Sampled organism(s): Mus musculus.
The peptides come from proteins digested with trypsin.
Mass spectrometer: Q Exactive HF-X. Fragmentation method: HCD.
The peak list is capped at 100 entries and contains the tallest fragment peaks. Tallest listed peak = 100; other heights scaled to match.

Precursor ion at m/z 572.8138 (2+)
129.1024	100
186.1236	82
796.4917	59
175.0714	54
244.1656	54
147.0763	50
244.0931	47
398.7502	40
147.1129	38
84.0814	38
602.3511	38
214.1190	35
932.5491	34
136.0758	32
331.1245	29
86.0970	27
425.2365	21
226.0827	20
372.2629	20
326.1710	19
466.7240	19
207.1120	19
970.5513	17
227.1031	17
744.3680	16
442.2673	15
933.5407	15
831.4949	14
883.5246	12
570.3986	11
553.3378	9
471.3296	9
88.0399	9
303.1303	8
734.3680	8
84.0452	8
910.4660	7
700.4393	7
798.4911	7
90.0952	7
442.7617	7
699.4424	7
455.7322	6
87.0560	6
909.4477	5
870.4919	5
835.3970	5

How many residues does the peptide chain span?
Peptide length = 11 residues.

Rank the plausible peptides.
SSSSPEVVKPK
Posterior probability: 99%

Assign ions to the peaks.
m/z 129.10: y1-18
m/z 796.49: y7
m/z 175.07: b2
m/z 244.17: y2
m/z 147.08: a2
m/z 244.09: b3-18
m/z 398.75: y7^2+
m/z 147.11: y1
m/z 84.08: imm(K-17)
m/z 331.12: b4-18
m/z 425.24: int PEVV
m/z 372.26: y3
m/z 326.17: int PEV
m/z 970.55: y9
m/z 227.10: int PE
m/z 442.27: y8^2+
m/z 883.52: y8
m/z 570.40: y5
m/z 553.34: int PEVVK
m/z 471.33: y4
m/z 84.05: imm(E-18)
m/z 699.44: y6